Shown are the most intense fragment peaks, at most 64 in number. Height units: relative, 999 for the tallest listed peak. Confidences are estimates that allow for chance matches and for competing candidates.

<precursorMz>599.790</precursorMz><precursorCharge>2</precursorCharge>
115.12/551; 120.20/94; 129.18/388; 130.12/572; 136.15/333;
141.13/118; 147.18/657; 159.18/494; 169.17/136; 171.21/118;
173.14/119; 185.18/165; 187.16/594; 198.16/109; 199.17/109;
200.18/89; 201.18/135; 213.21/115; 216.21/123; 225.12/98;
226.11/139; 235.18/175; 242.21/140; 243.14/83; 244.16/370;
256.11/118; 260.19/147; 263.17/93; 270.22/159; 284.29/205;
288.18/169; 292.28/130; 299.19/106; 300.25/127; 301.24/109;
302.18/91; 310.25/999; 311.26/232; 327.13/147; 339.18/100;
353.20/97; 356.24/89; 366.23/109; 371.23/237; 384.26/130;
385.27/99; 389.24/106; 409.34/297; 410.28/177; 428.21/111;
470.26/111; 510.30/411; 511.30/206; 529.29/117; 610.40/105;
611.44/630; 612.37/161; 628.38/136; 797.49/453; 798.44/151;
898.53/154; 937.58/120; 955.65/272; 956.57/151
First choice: GGEGTWTTVYK
Est. probability: 99%
Lower-ranked matches: none
Chemical formula: C54H79N13O18
Monoisotopic mass: 1197.5666 Da
Cleavages seen: 9 of 10
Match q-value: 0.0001
Taxon: Apis mellifera
Neutral mass: 1197.565 Da
Annotation: 147.18 is y1, 310.25 is y2, 409.34 is y3, 510.30 is y4, 611.44 is y5, 797.49 is y6, 898.53 is y7, 955.65 is y8, 115.12 is b2, 244.16 is b3, 129.18 is y1-H2O, 130.12 is y1-NH3, 292.28 is y2-H2O, 937.58 is y8-H2O, 226.11 is b3-H2O, 384.26 is b5-H2O, 216.21 is a3, 136.15 is immonium Y, 159.18 is immonium W, 612.37 is y5 isotope, 798.44 is y6 isotope, 956.57 is y8 isotope

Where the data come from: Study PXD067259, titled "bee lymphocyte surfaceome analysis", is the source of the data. Source organism: Apis mellifera. Experimental condition: material: hemocytes; extract: cell-surface tryptic shaving peptides. Proteins were subjected to digestion with trypsin. Instrument = Orbitrap Exploris 240; fragmentation = HCD. Low-resolution MS/MS; allow 0.5 m/z on fragment masses.